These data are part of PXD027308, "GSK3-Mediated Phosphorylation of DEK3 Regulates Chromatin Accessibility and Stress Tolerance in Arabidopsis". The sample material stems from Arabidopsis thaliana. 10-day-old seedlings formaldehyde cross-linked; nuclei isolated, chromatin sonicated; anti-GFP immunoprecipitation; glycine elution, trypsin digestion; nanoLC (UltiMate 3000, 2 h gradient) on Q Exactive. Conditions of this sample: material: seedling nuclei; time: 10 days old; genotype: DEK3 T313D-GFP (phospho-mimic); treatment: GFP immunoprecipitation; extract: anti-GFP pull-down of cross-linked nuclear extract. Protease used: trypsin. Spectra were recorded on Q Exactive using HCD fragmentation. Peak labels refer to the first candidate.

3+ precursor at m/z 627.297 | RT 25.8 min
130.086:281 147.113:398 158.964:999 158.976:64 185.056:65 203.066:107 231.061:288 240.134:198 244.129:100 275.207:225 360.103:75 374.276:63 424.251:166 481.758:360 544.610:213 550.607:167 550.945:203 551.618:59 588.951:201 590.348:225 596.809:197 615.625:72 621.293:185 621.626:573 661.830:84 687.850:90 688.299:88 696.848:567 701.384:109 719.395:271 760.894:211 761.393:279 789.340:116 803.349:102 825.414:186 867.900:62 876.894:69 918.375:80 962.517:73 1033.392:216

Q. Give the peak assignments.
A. [(147.113, "y_1"), (275.207, "y_2"), (374.276, "y_3"), (590.348, "y_5"), (719.395, "y_6"), (424.251, "y_7^2"), (962.517, "y_8"), (481.758, "y_8^2"), (596.809, "y_10^2"), (696.848, "y_12^2"), (760.894, "y_13^2"), (825.414, "y_14^2"), (588.951, "y_15^3"), (231.061, "b_2"), (360.103, "b_3"), (918.375, "b_8"), (1033.392, "b_9"), (803.349, "b_14^2"), (130.086, "y_1-NH3"), (701.384, "y_6-H2O"), (687.850, "y_12-H2O^2"), (203.066, "a_2"), (621.293, "prec-H2O^3"), (621.626, "prec-NH3^3"), (244.129, "internal DK"), (761.393, "y_13^2+i")]

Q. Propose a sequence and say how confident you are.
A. DDEKAETEDKESEVKK
Estimated confidence: secure, 99%